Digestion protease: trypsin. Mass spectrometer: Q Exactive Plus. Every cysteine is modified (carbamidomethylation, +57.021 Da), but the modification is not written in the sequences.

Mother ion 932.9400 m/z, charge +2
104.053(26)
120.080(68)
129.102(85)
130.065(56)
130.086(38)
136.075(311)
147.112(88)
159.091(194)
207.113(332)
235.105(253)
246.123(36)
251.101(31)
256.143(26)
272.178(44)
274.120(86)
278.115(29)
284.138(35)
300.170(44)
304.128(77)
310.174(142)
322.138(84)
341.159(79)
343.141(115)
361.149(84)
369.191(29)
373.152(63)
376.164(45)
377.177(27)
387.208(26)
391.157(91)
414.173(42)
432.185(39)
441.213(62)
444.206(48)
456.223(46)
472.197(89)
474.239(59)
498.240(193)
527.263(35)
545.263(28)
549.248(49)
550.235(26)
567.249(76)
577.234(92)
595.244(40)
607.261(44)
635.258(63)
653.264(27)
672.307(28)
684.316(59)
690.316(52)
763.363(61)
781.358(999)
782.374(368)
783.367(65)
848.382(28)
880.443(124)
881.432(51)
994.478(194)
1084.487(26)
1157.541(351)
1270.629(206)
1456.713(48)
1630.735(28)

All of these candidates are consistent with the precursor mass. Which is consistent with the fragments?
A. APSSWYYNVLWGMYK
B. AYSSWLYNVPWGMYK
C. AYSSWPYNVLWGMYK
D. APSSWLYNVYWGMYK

Option B, AYSSWLYNVPWGMYK. How many b and y ions match? 5 for A, 14 for B, 10 for C and 5 for D.

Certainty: 0.99
Fragment annotation: 781.358 -> y6+; 1157.541 -> y9+; 207.113 -> a2+; 136.075 -> Imm-Y; 235.105 -> b2+; 1270.629 -> y10+; 994.478 -> y8+; 159.091 -> Imm-W; 498.240 -> y4+; 310.174 -> y2+; 880.443 -> y7+; 343.141 -> internal SSW-H2O; 577.234 -> b5-H2O+; 391.157 -> b4-H2O+; 472.197 -> internal PWGM; 147.112 -> y1+; 274.120 -> internal SW; 129.102 -> y1-H2O+; 322.138 -> b3+; 361.149 -> internal SSW; 341.159 -> internal PWG; 304.128 -> b3-H2O+; 635.258 -> internal PWGMY; 441.213 -> y3+; 763.363 -> y12-H2O++; 684.316 -> y5+; 690.316 -> b6-H2O+; 1456.713 -> y11+; 300.170 -> internal WL; 595.244 -> b5+; 130.086 -> y1-NH3+; 246.123 -> internal SW-CO; 284.138 -> internal PW; 251.101 -> internal YS; 278.115 -> internal YN; 377.177 -> internal YNV; 104.053 -> Imm-M; 256.143 -> internal PW-CO